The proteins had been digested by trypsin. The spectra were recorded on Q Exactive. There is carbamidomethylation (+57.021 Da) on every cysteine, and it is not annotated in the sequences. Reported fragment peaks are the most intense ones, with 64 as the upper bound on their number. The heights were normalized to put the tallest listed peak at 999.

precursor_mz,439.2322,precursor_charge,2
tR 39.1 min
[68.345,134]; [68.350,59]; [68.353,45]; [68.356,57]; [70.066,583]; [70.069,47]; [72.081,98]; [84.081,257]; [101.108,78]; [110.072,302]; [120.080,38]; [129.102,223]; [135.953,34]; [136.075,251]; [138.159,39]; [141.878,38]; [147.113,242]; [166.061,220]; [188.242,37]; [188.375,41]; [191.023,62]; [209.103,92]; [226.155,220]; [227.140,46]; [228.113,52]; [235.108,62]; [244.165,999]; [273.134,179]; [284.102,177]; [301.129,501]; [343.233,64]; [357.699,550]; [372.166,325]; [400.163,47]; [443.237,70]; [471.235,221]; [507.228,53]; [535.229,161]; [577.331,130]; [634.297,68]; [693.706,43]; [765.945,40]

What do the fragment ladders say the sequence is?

In neutral form, the 2+ precursor at m/z 439.2322 has a mass of 876.450 Da.

The y series is read from the C-terminus and starts from water plus a proton (19.018):
y1 147.113: +128.095 = K
y2 244.165: +97.052 = P
y3 343.233: +99.068 = V
y5 577.331: +234.098 = a gap that could be A + Y, or F + S, or H + P
Beyond the last y ion, up to the whole peptide (MH+): 300.13 = a gap that could be H + Y, or N + W

Reading the b ions from the N-terminus, with a proton (1.007) as the start:
b2 301.129: +300.122 = a gap that could be H + Y, or N + W
b3 372.166: +71.037 = A
b4 535.229: +163.063 = Y
b5 634.297: +99.068 = V
Remaining mass between the last b ion and MH+ - H2O: 225.15 = a gap that could be K + P

From these steps alone: [300.122 Da]AYVPK.

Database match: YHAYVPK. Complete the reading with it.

Gap 300.122 -> YH (300.122)
Its calculated mass is 876.449 Da, and the precursor gives 876.450.

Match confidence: 99%
Marked peaks: immonium P (70.066); immonium V (72.081); immonium K-NH3 (84.081); immonium K (101.108); immonium H (110.072); y1-H2O (129.102); immonium Y (136.075); y1 (147.113); int HA (209.103); y2-H2O (226.155); y2-NH3 (227.140); int AY (235.108); y2 (244.165); a2 (273.134); b2 (301.129); y3 (343.233); y6++ (357.699); b3 (372.166); int HAYV (471.235); b4 (535.229); y5 (577.331); b5 (634.297)